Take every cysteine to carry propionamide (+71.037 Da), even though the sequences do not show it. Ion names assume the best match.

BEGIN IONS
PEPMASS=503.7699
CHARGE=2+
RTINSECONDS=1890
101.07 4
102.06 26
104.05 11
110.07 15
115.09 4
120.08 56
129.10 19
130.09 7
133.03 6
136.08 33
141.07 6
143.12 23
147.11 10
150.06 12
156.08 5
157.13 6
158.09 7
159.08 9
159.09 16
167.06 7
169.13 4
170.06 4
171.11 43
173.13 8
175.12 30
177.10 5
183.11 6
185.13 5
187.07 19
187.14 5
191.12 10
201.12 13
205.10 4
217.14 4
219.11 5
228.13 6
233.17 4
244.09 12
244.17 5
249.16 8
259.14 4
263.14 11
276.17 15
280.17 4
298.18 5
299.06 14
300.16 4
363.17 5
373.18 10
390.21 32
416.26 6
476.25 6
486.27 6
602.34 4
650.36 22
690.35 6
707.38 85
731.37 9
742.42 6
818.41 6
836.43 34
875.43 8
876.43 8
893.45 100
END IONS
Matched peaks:
- 175.12: y1
- 276.17: y2
- 390.21: y3
- 650.36: y5
- 707.38: y6
- 836.43: y7
- 893.45: y8
- 171.11: b2
- 300.16: b3
- 731.37: b7
- 158.09: y1-NH3
- 259.14: y2-NH3
- 373.18: y3-NH3
- 486.27: y4-NH3
- 690.35: y6-NH3
- 818.41: y7-H2O
- 875.43: y8-H2O
- 143.12: a2
- 159.08: int(GE-CO)
- 177.10: int(GF-CO)
- 187.07: int(GE)
- 205.10: int(GF)
- 228.13: int(LN)
- 244.09: int(GEG)
- 476.25: int(FLNT)
- 102.06: E immonium
- 120.08: F immonium
- 876.43: y8-H2O isotope
ID: LGEGFLNTR [secure, 99%]
Theoretical neutral mass: 1005.5243 Da | Matched intensity: 67% | Backbone bonds with an ion: 7 of 8 | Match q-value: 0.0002 | Stretches of unproven order: F5-L6

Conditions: The protease used was trypsin. For these measurements the instrument was Q Exactive.